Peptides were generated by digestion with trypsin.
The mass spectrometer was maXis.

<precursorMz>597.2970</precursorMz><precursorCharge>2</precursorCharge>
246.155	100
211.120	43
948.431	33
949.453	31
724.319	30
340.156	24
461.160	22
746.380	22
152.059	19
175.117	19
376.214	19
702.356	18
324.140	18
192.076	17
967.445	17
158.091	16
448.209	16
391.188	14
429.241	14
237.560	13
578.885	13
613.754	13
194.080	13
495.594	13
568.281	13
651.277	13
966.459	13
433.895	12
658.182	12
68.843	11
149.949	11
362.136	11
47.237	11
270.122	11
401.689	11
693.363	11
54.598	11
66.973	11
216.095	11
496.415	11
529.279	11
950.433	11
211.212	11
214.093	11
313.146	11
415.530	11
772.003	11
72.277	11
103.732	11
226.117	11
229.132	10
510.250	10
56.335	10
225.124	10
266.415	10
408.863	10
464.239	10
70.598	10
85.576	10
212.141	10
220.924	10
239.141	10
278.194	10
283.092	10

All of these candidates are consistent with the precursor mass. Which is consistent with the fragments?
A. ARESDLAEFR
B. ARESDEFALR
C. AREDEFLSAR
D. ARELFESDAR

D, which is ARELFESDAR.

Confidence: confident
Peak assignments: 175.117: y1; 246.155: y2; 448.209: y4; 724.319: y6; 966.459: y8; 746.380: b6; 948.431: b8; 510.250: b9++; 158.091: y1-NH3; 229.132: y2-NH3; 211.120: b2-NH3; 340.156: b3-NH3